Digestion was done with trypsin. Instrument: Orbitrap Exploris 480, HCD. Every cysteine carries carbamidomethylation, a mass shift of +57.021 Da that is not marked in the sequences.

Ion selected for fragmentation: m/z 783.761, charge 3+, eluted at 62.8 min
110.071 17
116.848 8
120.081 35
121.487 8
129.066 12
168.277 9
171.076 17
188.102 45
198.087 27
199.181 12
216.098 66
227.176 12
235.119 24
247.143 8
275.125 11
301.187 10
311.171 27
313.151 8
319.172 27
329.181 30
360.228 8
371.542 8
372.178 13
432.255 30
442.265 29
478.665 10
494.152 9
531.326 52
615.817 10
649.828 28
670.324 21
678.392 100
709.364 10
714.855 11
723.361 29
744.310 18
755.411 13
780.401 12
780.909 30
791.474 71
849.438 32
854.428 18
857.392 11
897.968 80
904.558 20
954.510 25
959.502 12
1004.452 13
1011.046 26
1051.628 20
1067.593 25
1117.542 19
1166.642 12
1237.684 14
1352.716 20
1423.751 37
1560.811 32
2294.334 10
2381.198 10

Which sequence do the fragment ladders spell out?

The precursor ion (m/z 783.761, charge 3+) has a neutral mass of 2348.261 Da.

y series, reading in from the C-terminus, initial value water plus a proton (19.018):
y? 319.172: +300.154 = a stretch that the mass alone does not identify
y? 432.255: +113.083 = L/I
y? 531.326: +99.071 = V
y? 678.392: +147.066 = F
y? 791.474: +113.082 = L/I
y? 904.558: +113.084 = L/I
y? 1051.628: +147.070 = F
y? 1166.642: +115.014 = D
y? 1237.684: +71.042 = A
y? 1352.716: +115.032 = D
y? 1423.751: +71.035 = A
y? 1560.811: +137.060 = H
Intact peptide (MH+) less the final y ion: 788.46 = a stretch that the mass alone does not identify

The b ladder begins at 1.007 (a proton) and is read from the N-terminus:
b2 216.098: +215.091 = perhaps N + T, or Q + S (order unknown)
b3 329.181: +113.083 = L/I
b4 442.265: +113.084 = L/I

Given the precursor mass, the b ion at 442.265 and the y ion at 1560.811 break bonds that are 347.20 apart: a stretch that the mass alone does not identify

Result: [215.091]LL[347.20]HADADFLLFVL[300.154], incomplete where a mass is shown. Any L could be I.

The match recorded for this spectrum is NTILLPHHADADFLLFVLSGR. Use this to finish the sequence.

215.091: NT, 215.091 by calculation
347.20: LPH, 347.196 by calculation
300.154: SGR, 300.155 by calculation
Whole peptide: calculated 2348.264 Da, measured 2348.261.

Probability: 99%
Marked peaks:
| m/z | ion |
|---|---|
| 110.071 | imm(H) |
| 120.081 | imm(F) |
| 188.102 | a2 |
| 198.087 | b2-H2O |
| 199.181 | internal IL-CO |
| 216.098 | b2 |
| 227.176 | internal IL |
| 235.119 | internal PH |
| 247.143 | internal FV |
| 275.125 | internal HH |
| 301.187 | a3 |
| 311.171 | b3-H2O |
| 319.172 | y3 |
| 329.181 | b3 |
| 360.228 | internal LFV |
| 372.178 | internal PHH |
| 432.255 | y4 |
| 442.265 | b4 |
| 531.326 | y5 |
| 649.828 | b12^2 |
| 678.392 | y6 |
| 714.855 | b13-NH3^2 |
| 723.361 | b13^2 |
| 780.909 | y14^2 |
| 791.474 | y7 |
| 849.438 | y15^2 |
| 897.968 | y16^2 |
| 904.558 | y8 |
| 954.510 | y17^2 |
| 959.502 | b17^2 |
| 1011.046 | y18^2 |
| 1051.628 | y9 |
| 1067.593 | y19^2 |
| 1166.642 | y10 |
| 1237.684 | y11 |
| 1352.716 | y12 |
| 1423.751 | y13 |
| 1560.811 | y14 |